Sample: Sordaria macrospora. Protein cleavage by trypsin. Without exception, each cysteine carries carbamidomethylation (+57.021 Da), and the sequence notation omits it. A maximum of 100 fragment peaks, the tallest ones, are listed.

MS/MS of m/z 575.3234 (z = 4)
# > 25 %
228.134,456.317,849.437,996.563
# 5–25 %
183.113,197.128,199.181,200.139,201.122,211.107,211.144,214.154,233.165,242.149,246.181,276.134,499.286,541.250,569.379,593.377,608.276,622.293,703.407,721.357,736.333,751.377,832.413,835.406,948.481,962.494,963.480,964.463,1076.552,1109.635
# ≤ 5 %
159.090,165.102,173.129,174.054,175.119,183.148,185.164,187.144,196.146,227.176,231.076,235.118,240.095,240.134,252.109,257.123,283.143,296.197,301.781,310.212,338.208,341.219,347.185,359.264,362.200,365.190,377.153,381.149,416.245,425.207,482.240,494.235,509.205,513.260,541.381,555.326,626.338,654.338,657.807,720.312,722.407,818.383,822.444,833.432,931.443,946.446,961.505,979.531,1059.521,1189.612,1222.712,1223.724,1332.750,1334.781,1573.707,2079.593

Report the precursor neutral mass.
A neutral mass of 2297.264 Da follows from (m/z − 1.00728) × 4.

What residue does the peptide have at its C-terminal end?
Residue: lysine (K).

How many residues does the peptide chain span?
Length: 19 residues.

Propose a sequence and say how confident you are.
LNINHEQVQLIFQQHPLVK
Confidence: firm
Could also be: none

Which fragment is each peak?
183.148 = internal-PL-CO, 199.181 = internal-LI-CO, 200.139 = a2+, 211.107 = b2-NH3+, 211.144 = internal-PL, 214.154 = internal-QL-CO, 227.176 = internal-LI, 228.134 = b2+, 235.118 = internal-HP, 242.149 = internal-QL, 246.181 = y2+, 252.109 = internal-NH, 257.123 = internal-QQ, 276.134 = internal-FQ, 310.212 = internal-PLV, 341.219 = b3+, 359.264 = y3+, 365.190 = internal-INH, 381.149 = internal-NHE, 425.207 = b7++, 456.317 = y4+, 494.235 = internal-INHE, 509.205 = internal-NHEQ, 541.250 = internal-FQQH, 555.326 = y9++, 593.377 = y5+, 721.357 = b6+, 849.437 = b7+, 948.481 = b8+, 961.505 = b16-H2O++, 979.531 = y16++, 996.563 = y8+, 1059.521 = b9-NH3+, 1076.552 = b9+, 1109.635 = y9+, 1189.612 = b10+, 1222.712 = y10+, 1223.724 = y10+ M+1

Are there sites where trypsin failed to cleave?
Missed cleavages: none.